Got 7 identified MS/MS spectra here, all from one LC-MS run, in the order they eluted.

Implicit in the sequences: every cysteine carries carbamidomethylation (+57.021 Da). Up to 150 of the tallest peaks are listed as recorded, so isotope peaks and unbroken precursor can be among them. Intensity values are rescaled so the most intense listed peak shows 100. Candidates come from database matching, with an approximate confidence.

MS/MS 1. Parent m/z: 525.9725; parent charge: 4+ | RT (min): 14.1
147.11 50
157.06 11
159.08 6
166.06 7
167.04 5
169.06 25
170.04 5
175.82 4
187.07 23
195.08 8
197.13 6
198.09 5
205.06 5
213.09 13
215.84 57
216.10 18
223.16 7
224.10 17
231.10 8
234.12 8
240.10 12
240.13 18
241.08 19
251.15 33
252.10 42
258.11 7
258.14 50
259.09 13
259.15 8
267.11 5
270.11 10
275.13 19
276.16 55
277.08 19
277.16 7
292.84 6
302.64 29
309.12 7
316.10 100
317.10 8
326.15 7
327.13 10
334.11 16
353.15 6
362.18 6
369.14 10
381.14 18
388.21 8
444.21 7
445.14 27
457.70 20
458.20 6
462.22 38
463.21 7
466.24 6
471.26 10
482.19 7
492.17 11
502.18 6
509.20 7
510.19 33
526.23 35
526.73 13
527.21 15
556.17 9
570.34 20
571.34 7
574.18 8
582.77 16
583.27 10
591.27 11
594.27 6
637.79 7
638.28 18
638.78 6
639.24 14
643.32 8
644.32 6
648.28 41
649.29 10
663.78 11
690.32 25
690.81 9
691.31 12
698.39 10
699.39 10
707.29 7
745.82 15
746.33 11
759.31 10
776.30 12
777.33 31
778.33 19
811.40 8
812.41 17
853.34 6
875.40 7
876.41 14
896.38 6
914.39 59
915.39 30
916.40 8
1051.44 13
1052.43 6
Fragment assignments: 147.11 = y1; 276.16 = y2; 462.22 = y4; 591.27 = y5; 648.28 = y6; 777.33 = y7; 914.39 = y8; 457.70 = y8++; 1051.44 = y9; 582.77 = y10++; 690.32 = y12++; 638.28 = y16+++; 187.07 = b2; 334.11 = b3; 258.14 = y2-H2O; 444.21 = y4-H2O; 759.31 = y7-H2O; 896.38 = y8-H2O; 637.79 = y11-H2O++; 745.82 = y13-NH3++; 169.06 = b2-H2O; 270.11 = b3-CH4SO; 316.10 = b3-H2O; 445.14 = b4-H2O; 574.18 = b5-H2O; 159.08 = a2; 198.09 = QS-H2O internal; 205.06 = GM(ox) internal; 216.10 = QS internal; 223.16 = LH-CO internal; 231.10 = EE-CO internal; 241.08 = EE-H2O internal; 251.15 = LH internal; 259.09 = EE internal; 267.11 = HE internal; 275.13 = HH internal; 277.08 = M(ox)E internal; 388.21 = LHH internal; 466.24 = SQLH internal; 259.15 = y2-H2O iso1; 277.16 = y2 iso1; 317.10 = b3-H2O iso1; 458.20 = y8++ iso1; 583.27 = y10++ iso1; 649.29 = y6 iso1; 746.33 = y13-NH3++ iso1; 778.33 = y7 iso1; 915.39 = y8 iso1; 916.40 = y8 iso2
Potential peptides:
1. EGM(ox)EEQSQLHHEGEGEEK via the M+2 peak, 99%
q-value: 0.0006
Protein: Expressed conserved protein (EmuJ_000907000, A0A068YDP8)
Observed mass: 2099.861 Da (M+2 peak)

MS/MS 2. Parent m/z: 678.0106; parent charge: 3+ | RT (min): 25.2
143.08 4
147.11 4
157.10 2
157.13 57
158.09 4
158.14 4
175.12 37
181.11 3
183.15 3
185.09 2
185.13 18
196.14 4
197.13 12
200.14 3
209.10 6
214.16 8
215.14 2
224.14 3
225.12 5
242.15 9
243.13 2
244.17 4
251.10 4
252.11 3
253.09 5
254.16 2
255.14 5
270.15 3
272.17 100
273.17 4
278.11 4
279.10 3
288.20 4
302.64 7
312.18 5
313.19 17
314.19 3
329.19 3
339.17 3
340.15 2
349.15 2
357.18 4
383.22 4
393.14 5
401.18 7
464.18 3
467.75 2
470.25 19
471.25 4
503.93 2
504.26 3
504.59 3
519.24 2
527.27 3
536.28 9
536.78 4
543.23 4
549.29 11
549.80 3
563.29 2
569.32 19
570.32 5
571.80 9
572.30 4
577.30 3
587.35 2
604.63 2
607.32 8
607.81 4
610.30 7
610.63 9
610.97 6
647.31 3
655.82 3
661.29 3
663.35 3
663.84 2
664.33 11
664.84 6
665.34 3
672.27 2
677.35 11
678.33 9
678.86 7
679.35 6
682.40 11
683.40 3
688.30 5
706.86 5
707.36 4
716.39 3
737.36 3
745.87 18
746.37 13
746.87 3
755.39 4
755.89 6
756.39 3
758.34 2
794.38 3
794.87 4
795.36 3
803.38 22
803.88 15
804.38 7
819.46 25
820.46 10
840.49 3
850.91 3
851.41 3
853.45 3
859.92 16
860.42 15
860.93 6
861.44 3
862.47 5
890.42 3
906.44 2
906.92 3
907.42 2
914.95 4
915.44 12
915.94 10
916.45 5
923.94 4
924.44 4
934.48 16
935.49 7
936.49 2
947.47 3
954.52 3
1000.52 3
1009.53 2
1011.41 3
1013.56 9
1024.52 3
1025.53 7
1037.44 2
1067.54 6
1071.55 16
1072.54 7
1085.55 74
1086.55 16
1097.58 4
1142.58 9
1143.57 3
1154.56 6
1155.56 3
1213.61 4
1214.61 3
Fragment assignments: 175.12 = y1; 312.18 = y2; 383.22 = y3; 470.25 = y4; 569.32 = y5; 682.40 = y6; 819.46 = y7; 934.48 = y8; 467.75 = y8++; 1071.55 = y9; 536.28 = y9++; 1142.58 = y10; 571.80 = y10++; 1213.61 = y11; 607.32 = y11++; 664.33 = y12++; 745.87 = y13++; 803.38 = y14++; 859.92 = y15++; 923.94 = y16++; 185.13 = b2; 313.19 = b3; 158.09 = y1-NH3; 527.27 = y9-H2O++; 655.82 = y12-NH3++; 737.36 = y13-NH3++; 794.38 = y14-H2O++; 794.87 = y14-NH3++; 850.91 = y15-H2O++; 914.95 = y16-H2O++; 915.44 = y16-NH3++; 157.13 = a2; 143.08 = AA internal; 181.11 = AH-CO internal; 209.10 = AH internal; 214.16 = IQ-CO internal; 242.15 = IQ internal; 251.10 = DY-CO internal; 253.09 = HD internal; 278.11 = YN internal; 279.10 = DY internal; 349.15 = YNA internal; 357.18 = QLD internal; 393.14 = DYN internal; 464.18 = DYNA internal; 158.14 = a2 iso1; 314.19 = b3 iso1; 471.25 = y4 iso1; 536.78 = y9++ iso1; 570.32 = y5 iso1; 572.30 = y10++ iso1; 607.81 = y11++ iso1; 664.84 = y12++ iso1; 665.34 = y12++ iso2; 683.40 = y6 iso1; 746.37 = y13++ iso1; 746.87 = y13++ iso2; 803.88 = y14++ iso1; 804.38 = y14++ iso2; 820.46 = y7 iso1; 851.41 = y15-H2O++ iso1; 860.42 = y15++ iso1; 860.93 = y15++ iso2; 915.94 = y16-NH3++ iso1; 924.44 = y16++ iso1; 935.49 = y8 iso1; 936.49 = y8 iso2; 1072.54 = y9 iso1; 1214.61 = y11 iso1
Potential peptides:
1. AIQLDYNAAHDHLVSAHR via the M+1 peak, 99%
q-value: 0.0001
Protein: 26S proteasome regulatory subunit RPN3 (EmuJ_000395500, A0A068Y3Q4)
Observed mass: 2031.010 Da (M+1 peak)

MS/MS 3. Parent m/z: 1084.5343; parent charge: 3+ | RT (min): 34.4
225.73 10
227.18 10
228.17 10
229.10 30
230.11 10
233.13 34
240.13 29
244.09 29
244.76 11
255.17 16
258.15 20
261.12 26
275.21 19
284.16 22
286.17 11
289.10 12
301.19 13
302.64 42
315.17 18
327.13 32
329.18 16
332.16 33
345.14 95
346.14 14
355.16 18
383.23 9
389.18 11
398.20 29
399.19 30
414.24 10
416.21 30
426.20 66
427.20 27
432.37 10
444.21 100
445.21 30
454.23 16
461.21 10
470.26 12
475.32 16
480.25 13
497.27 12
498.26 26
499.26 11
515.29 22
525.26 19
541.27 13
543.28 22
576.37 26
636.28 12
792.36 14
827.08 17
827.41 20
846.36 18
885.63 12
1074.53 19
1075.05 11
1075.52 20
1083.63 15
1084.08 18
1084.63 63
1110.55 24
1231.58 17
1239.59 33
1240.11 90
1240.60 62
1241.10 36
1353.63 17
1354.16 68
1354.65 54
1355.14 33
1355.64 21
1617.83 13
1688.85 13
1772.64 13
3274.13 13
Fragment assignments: 275.21 = y2; 475.32 = y4; 576.37 = y5; 1617.83 = y15; 1688.85 = y16; 1074.53 = y20++; 1240.11 = y23++; 1354.16 = y25++; 258.15 = b3; 329.18 = b4; 444.21 = b5; 543.28 = b6; 1231.58 = y23-NH3++; 240.13 = b3-H2O; 426.20 = b5-H2O; 525.26 = b6-H2O; 416.21 = a5; 230.11 = TGA internal; 244.09 = GAD internal; 289.10 = AGC internal; 332.16 = PYA internal; 345.14 = TGAD internal; 389.18 = PYAG internal; 346.14 = TGAD internal iso1; 427.20 = b5-H2O iso1; 445.21 = b5 iso1; 1240.60 = y23++ iso1; 1241.10 = y23++ iso2; 1354.65 = y25++ iso1
Potential peptides:
1. VTGADVPMPYAGCLEAACTSHASN(deam)IVTTVKK via the M+2 peak, 90%
Protein: Pyruvate dehydrogenase E1 component subunit beta (EmuJ_000956200, A0A068YHS6)
Observed mass: 3250.581 Da (M+2 peak)

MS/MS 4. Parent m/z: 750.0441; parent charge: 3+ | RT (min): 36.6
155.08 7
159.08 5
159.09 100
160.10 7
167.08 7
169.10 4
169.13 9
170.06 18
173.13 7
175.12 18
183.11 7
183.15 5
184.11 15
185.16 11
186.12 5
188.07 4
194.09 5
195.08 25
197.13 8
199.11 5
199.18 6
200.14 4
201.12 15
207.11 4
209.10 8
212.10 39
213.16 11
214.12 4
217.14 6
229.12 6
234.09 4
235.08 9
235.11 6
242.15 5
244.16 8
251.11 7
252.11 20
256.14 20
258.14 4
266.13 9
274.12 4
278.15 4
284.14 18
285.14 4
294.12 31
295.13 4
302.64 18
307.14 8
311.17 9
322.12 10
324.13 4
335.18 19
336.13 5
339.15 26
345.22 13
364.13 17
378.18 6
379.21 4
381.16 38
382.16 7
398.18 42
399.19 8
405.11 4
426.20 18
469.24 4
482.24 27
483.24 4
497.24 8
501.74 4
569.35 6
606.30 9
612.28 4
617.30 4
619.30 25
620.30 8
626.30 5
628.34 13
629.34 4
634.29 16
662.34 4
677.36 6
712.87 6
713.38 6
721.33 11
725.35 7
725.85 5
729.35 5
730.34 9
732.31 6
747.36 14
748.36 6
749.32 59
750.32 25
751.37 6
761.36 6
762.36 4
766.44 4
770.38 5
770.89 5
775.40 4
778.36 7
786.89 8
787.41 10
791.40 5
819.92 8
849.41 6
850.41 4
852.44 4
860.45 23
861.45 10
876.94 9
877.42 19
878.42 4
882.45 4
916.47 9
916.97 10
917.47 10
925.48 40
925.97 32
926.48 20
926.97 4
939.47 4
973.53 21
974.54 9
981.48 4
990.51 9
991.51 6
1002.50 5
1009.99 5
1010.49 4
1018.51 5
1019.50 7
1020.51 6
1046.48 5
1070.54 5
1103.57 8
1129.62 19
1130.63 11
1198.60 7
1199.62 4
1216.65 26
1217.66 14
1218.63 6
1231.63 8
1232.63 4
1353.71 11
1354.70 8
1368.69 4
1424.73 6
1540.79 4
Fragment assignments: 278.15 = y2; 335.18 = y3; 482.24 = y4; 619.30 = y5; 747.36 = y6; 860.45 = y7; 973.53 = y8; 1129.62 = y10; 1216.65 = y11; 1353.71 = y12; 677.36 = y12++; 1424.73 = y13; 712.87 = y13++; 770.38 = y14++; 819.92 = y15++; 876.94 = y16++; 925.48 = y17++; 1018.51 = y18++; 212.10 = b2; 398.18 = b3; 730.34 = y6-NH3; 1199.62 = y11-NH3; 916.47 = y17-H2O++; 1009.99 = y18-NH3++; 194.09 = b2-H2O; 195.08 = b2-NH3; 381.16 = b3-NH3; 184.11 = a2; 185.16 = VL-CO internal; 186.12 = NV-CO internal; 209.10 = AH internal; 213.16 = VL internal; 214.12 = NV internal; 242.15 = LQ internal; 256.14 = PW-CO internal; 266.13 = QH internal; 284.14 = PW internal; 285.14 = HF internal; 311.17 = PNV internal; 324.13 = DAH internal; 336.13 = FGM internal; 379.21 = LQH internal; 426.20 = PNVD internal; 634.29 = PNVDAH internal; 159.09 = imm(W); 160.10 = imm(W) iso1; 382.16 = b3-NH3 iso1; 399.19 = b3 iso1; 483.24 = y4 iso1; 620.30 = y5 iso1; 713.38 = y13++ iso1; 748.36 = y6 iso1; 770.89 = y14++ iso1; 861.45 = y7 iso1; 916.97 = y17-H2O++ iso1; 917.47 = y17-H2O++ iso2; 925.97 = y17++ iso1; 926.48 = y17++ iso2; 974.54 = y8 iso1; 1010.49 = y18-NH3++ iso1; 1130.63 = y10 iso1; 1217.66 = y11 iso1
Potential peptides:
1. NPWPNVDAHSGVLLQHFGMK via the M+1 peak, 99%
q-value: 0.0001
Protein: Citrate synthase (EmuJ_001028500, A0A068YK77)
Observed mass: 2247.110 Da (M+1 peak)

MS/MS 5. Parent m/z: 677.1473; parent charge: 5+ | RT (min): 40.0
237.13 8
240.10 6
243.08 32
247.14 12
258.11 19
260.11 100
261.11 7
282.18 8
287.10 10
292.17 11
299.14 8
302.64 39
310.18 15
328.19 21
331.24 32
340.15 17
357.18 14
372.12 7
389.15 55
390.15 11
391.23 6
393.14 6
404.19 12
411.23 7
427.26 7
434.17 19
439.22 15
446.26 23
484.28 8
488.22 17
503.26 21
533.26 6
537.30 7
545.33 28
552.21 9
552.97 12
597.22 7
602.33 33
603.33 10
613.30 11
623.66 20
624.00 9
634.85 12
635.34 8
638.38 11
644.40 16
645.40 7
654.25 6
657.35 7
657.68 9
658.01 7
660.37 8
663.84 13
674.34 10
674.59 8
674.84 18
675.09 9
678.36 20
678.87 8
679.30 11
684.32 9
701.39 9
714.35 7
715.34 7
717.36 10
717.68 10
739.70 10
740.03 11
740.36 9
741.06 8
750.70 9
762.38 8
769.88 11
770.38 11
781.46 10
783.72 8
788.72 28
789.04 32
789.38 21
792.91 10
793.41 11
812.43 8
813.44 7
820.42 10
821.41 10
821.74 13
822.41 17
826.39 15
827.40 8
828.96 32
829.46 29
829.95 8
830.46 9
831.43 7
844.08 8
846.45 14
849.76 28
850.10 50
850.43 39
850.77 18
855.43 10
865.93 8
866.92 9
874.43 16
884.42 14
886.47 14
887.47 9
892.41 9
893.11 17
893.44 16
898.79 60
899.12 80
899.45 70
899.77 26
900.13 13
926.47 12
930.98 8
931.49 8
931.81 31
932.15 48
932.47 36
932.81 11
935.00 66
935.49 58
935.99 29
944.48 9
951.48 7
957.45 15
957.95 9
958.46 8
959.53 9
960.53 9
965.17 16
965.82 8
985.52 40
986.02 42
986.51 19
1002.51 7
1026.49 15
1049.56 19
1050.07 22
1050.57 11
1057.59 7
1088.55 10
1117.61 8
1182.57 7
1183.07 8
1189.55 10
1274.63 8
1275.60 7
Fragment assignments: 331.24 = y3; 446.26 = y4; 545.33 = y5; 644.40 = y6; 781.46 = y7; 391.23 = y7++; 1057.59 = y9; 828.96 = y15++; 552.97 = y15+++; 886.47 = y16++; 935.00 = y17++; 623.66 = y17+++; 985.52 = y18++; 657.35 = y18+++; 1049.56 = y19++; 849.76 = y23+++; 898.79 = y24+++; 931.81 = y25+++; 260.11 = b2; 389.15 = b3; 488.22 = b4; 1026.49 = b19++; 926.47 = y17-NH3++; 243.08 = b2-NH3; 372.12 = b3-NH3; 240.10 = QE-H2O internal; 247.14 = VF internal; 258.11 = QE internal; 287.10 = GND internal; 292.17 = YK internal; 310.18 = EVV-H2O internal; 328.19 = EVV internal; 357.18 = QEV internal; 393.14 = NDY internal; 427.26 = EVVV internal; 434.17 = FGND internal; 261.11 = b2 iso1; 390.15 = b3 iso1; 624.00 = y17+++ iso1; 645.40 = y6 iso1; 657.68 = y18+++ iso1; 658.01 = y18+++ iso2; 829.46 = y15++ iso1; 829.95 = y15++ iso2; 830.46 = y15++ iso3; 850.10 = y23+++ iso1; 850.43 = y23+++ iso2; 850.77 = y23+++ iso3; 899.12 = y24+++ iso1; 899.45 = y24+++ iso2; 932.15 = y25+++ iso1; 932.47 = y25+++ iso2; 932.81 = y25+++ iso3; 935.49 = y17++ iso1; 935.99 = y17++ iso2; 986.02 = y18++ iso1
Potential peptides:
1. MQEVVVFGNDYKTPDGTGIRDYIHVVDLAK via the M+2 peak, 95%
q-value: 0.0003
Protein: UDP-glucose 4-epimerase (EmuJ_000984800, A0A068YIL7)
Observed mass: 3380.700 Da (M+2 peak)

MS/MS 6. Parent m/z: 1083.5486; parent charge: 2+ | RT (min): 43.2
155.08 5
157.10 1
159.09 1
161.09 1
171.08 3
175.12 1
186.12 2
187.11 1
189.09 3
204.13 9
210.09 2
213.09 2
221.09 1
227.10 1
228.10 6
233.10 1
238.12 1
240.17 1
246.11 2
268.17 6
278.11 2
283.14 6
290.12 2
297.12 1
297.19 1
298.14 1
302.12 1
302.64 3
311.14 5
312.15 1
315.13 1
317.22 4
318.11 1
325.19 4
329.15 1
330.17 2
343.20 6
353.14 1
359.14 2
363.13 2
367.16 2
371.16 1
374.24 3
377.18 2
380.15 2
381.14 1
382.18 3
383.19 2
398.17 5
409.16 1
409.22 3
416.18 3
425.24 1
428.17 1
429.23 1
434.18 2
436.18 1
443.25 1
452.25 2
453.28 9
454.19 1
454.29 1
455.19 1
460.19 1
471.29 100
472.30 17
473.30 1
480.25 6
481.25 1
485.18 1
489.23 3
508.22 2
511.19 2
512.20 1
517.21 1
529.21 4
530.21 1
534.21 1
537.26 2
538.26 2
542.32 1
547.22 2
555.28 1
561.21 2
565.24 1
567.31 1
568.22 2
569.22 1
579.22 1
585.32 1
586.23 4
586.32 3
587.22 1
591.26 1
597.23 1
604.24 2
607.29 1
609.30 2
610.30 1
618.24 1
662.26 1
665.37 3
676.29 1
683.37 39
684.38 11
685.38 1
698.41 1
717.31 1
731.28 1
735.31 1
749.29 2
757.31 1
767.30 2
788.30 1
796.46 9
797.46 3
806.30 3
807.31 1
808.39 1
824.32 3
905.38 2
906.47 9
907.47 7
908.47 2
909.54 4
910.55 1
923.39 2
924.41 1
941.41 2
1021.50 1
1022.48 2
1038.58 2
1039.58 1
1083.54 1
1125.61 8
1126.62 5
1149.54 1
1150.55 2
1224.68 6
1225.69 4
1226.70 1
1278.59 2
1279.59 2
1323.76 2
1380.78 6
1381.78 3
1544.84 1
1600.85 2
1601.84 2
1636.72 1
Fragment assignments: 204.13 = y2; 317.22 = y3; 374.24 = y4; 471.29 = y5; 586.32 = y6; 683.37 = y7; 796.46 = y8; 909.54 = y9; 1038.58 = y10; 1125.61 = y11; 1224.68 = y12; 1323.76 = y13; 1380.78 = y14; 1600.85 = y16; 189.09 = b2; 246.11 = b3; 565.24 = b6; 941.41 = b10; 186.12 = y2-H2O; 187.11 = y2-NH3; 665.37 = y7-H2O; 171.08 = b2-H2O; 228.10 = b3-H2O; 315.13 = b4-H2O; 416.18 = b5-H2O; 547.22 = b6-H2O; 604.24 = b7-H2O; 767.30 = b8-H2O; 824.32 = b9-H2O; 923.39 = b10-H2O; 161.09 = a2; 155.08 = PG internal; 157.10 = GV internal; 213.09 = PD internal; 221.09 = GY internal; 233.10 = TM internal; 268.17 = PGL internal; 278.11 = GYG internal; 290.12 = TMG internal; 325.19 = PGLG internal; 330.17 = SEL internal; 343.20 = GVVS internal; 367.16 = PDPG internal; 377.18 = GYGV internal; 429.23 = VSEL internal; 443.25 = SELL internal; 480.25 = PDPGL internal; 537.26 = PDPGLG internal; 472.30 = y5 iso1; 473.30 = y5 iso2; 481.25 = PDPGL internal iso1; 684.38 = y7 iso1; 685.38 = y7 iso2; 797.46 = y8 iso1; 910.55 = y9 iso1; 1039.58 = y10 iso1; 1126.62 = y11 iso1; 1225.69 = y12 iso1; 1226.70 = y12 iso2; 1381.78 = y14 iso1
Potential peptides:
1. STGSTMGYGVVSELLPDPGLGK via the M+1 peak, 99%
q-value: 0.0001
Protein: Elongation factor Tu (EmuJ_000102600, A0A087VY79)
Observed mass: 2165.083 Da (M+1 peak)

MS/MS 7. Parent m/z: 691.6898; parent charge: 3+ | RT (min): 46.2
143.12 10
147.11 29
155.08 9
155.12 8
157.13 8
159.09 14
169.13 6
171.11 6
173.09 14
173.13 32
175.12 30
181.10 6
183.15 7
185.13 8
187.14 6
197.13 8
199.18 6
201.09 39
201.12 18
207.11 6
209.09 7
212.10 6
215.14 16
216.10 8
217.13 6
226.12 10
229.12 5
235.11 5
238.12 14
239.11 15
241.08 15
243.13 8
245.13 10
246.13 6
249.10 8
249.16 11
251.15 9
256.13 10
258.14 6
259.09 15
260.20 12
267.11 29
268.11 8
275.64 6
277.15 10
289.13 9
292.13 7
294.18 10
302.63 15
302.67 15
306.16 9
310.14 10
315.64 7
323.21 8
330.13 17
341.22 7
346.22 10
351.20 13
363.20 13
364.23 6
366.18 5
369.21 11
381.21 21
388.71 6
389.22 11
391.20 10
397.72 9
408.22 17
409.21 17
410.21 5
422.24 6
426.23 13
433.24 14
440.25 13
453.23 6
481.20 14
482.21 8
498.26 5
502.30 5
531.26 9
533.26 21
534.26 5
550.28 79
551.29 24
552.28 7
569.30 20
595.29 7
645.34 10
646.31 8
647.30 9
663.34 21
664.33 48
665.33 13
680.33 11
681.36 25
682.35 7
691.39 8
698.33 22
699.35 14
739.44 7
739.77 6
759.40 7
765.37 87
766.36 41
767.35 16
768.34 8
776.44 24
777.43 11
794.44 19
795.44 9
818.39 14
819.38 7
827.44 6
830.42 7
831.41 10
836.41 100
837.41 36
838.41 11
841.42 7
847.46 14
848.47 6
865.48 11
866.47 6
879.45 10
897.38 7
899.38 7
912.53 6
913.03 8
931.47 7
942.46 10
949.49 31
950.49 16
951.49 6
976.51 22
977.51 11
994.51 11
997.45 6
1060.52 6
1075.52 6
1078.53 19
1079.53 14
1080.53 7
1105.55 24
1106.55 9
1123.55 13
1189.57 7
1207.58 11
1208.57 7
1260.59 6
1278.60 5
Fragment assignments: 175.12 = y1; 306.16 = y2; 453.23 = y3; 550.28 = y4; 275.64 = y4++; 664.33 = y5; 765.37 = y6; 836.41 = y7; 949.49 = y8; 1078.53 = y9; 1207.58 = y10; 1278.60 = y11; 226.12 = b2; 426.23 = b4; 681.36 = b7; 794.44 = b8; 865.48 = b9; 994.51 = b10; 1123.55 = b11; 289.13 = y2-NH3; 533.26 = y4-NH3; 647.30 = y5-NH3; 818.39 = y7-H2O; 819.38 = y7-NH3; 931.47 = y8-H2O; 1060.52 = y9-H2O; 531.26 = y9-NH3++; 1189.57 = y10-H2O; 595.29 = y10-H2O++; 1260.59 = y11-H2O; 209.09 = b2-NH3; 310.14 = b3-NH3; 408.22 = b4-H2O; 409.21 = b4-NH3; 663.34 = b7-H2O; 776.44 = b8-H2O; 777.43 = b8-NH3; 847.46 = b9-H2O; 976.51 = b10-H2O; 1105.55 = b11-H2O; 155.08 = PG internal; 157.13 = IA-CO internal; 169.13 = VP-CO internal; 173.09 = AT internal; 173.13 = TV-CO internal; 185.13 = IA internal; 187.14 = TI-CO internal; 197.13 = VP internal; 201.09 = AE internal; 201.12 = TV internal; 212.10 = NP internal; 215.14 = TI internal; 216.10 = TN internal; 217.13 = PF-CO internal; 238.12 = PGT-H2O internal; 241.08 = EE-H2O internal; 243.13 = EL internal; 245.13 = PF internal; 256.13 = PGT internal; 259.09 = EE internal; 330.13 = AEE internal; 369.21 = PGTI internal; 440.25 = PGTIA internal; 569.30 = PGTIAE internal; 410.21 = b4-NH3 iso1; 534.26 = y4-NH3 iso1; 551.29 = y4 iso1; 552.28 = y4 iso2; 665.33 = y5 iso1; 682.35 = b7 iso1; 795.44 = b8 iso1; 837.41 = y7 iso1; 838.41 = y7 iso2; 848.47 = b9-H2O iso1; 950.49 = y8 iso1; 951.49 = y8 iso2; 977.51 = b10-H2O iso1; 1079.53 = y9 iso1; 1080.53 = y9 iso2; 1106.55 = b11-H2O iso1; 1208.57 = y10 iso1
Potential peptides:
1. QPTVPGTIAEELATNPFMR via the M+1 peak, 99%
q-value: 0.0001
Protein: hydroxyacylglutathione hydrolase (EmuJ_000704000, A0A068Y8E0)
Observed mass: 2072.048 Da (M+1 peak)

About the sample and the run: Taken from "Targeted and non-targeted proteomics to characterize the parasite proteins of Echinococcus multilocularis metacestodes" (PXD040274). Material from Echinococcus multilocularis was analysed. Sample details: material: metacestode vesicle tissue; method: nanoLC C18, Q Exactive, data-dependent label-free. enzyme=trypsin. Fragmentation type: HCD.